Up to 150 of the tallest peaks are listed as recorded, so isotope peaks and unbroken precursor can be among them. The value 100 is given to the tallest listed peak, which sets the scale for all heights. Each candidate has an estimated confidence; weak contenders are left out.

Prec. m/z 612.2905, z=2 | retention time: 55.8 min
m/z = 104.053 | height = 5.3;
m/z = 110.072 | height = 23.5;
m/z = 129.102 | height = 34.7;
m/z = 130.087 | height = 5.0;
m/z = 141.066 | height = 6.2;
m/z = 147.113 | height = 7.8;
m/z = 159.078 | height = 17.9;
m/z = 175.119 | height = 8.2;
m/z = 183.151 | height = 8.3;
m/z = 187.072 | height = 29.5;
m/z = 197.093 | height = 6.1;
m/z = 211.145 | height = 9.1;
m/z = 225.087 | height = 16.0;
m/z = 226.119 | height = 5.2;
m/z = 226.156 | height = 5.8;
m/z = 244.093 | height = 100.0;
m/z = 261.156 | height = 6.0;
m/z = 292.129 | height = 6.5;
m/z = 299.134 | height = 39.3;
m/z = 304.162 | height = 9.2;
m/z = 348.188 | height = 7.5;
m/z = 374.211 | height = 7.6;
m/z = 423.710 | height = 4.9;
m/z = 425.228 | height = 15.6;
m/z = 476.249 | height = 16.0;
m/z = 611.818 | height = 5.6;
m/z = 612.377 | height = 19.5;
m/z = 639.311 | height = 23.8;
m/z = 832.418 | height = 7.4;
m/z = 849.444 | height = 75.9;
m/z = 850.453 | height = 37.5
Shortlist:
1) GEGMPLYQSNK [99%]
PTMs: none | Error: +1.0 ppm | Neutral mass: 1222.566 Da | Order taken from the database: G1-E2, P5-L6
What each peak is: y1 (147.113) | y2 (261.156) | y3 (348.188) | y4 (476.249) | y5 (639.311) | y7 (849.444) | y7^2 (425.228) | b2 (187.072) | b3 (244.093) | y1-H2O (129.102) | y1-NH3 (130.087) | y7-NH3 (832.418) | a2 (159.078) | internal PL-CO (183.151) | internal PL (211.145) | internal YQ (292.129) | internal PLY (374.211) | imm. M (104.053) | y7 13C (850.453)

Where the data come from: Proteolysis: trypsin. Acquisition instrument: Q Exactive.